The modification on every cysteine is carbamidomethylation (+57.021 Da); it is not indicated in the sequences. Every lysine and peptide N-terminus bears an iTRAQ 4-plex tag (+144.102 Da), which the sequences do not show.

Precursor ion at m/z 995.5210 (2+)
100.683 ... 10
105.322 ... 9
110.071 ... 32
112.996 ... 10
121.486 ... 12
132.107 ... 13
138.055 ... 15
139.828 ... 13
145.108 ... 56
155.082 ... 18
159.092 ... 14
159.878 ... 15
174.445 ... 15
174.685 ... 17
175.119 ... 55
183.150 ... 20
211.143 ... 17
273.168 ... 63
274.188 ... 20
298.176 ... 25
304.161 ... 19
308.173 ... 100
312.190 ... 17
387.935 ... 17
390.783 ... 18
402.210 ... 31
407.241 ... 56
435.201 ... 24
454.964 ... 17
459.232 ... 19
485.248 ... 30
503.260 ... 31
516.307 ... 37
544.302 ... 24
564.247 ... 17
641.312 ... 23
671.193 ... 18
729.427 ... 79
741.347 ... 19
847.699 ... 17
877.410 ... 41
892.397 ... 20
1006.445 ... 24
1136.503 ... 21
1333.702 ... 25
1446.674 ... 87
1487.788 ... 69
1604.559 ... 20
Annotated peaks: 175.119 y1, 729.427 y7, 1333.702 y13, 1487.788 y15, 273.168 b1, 402.210 b2, 503.260 b3, 485.248 b3-H2O, 298.176 int. TVP, 145.108 whole tag
Putative IDs:
#1 QETPGPGSYTVPSLLGSR | 90%
Modifications: only the fixed ones; Molecular formula: C84[13C]3H140N23[15N]O29; Precursor mass error: -0.7 ppm; Share of listed intensity explained: 34%; Bonds covered: 6 of 17; Source protein: Ciliary microtubule associated protein 1B (Cimap1b, Q5M8M2); Location: 136-153; Residues whose order the peaks leave open: P4-G5, P6-V11, P12-S17

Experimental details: Biological source: Mus musculus. Proteolytic enzyme: trypsin. Instrument | Q Exactive.